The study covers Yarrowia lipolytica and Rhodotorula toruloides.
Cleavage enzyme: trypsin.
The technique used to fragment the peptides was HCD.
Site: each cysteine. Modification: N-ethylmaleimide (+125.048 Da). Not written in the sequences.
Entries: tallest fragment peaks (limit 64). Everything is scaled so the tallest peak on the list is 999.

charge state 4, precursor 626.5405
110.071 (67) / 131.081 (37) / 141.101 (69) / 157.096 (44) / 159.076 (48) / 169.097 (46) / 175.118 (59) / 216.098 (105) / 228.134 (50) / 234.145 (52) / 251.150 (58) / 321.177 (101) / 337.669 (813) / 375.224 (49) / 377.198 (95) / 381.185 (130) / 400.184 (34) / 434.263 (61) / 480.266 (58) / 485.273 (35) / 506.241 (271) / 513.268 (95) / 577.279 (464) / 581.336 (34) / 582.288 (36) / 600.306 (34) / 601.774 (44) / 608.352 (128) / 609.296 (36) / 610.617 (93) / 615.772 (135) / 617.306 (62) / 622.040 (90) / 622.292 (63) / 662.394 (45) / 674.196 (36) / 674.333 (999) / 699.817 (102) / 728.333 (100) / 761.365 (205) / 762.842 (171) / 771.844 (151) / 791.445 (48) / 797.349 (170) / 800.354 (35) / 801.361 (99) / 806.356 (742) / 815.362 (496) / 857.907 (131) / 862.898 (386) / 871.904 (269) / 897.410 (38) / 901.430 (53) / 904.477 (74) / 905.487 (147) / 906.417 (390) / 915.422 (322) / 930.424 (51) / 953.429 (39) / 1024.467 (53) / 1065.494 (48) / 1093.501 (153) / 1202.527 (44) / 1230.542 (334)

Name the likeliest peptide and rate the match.
1) GDREWASQYHPAGSSLSPAEMAR (prob. 0.99)

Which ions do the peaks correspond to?
175.118 is y(1) | 377.198 is y(3) | 506.241 is y(4) | 577.279 is y(5) | 674.333 is y(6) | 337.669 is y(6)^2 | 761.365 is y(7) | 381.185 is y(7)^2 | 930.424 is b(8) | 1230.542 is b(10) | 615.772 is b(10)^2 | 699.817 is b(12)^2 | 728.333 is b(13)^2 | 771.844 is b(14)^2 | 815.362 is b(15)^2 | 871.904 is b(16)^2 | 915.422 is b(17)^2 | 610.617 is b(17)^3 | 762.842 is b(14)-H2O^2 | 806.356 is b(15)-H2O^2 | 862.898 is b(16)-H2O^2 | 906.417 is b(17)-H2O^2 | 622.040 is prec-H2O^4 | 622.292 is prec-NH3^4 | 131.081 is int. AS-CO | 141.101 is int. PA-CO | 159.076 is int. AS | 169.097 is int. PA | 216.098 is int. SQ | 400.184 is int. PAGSS | 513.268 is int. PAGSSL | 110.071 is immonium H

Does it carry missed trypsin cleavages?
1 found, after R3.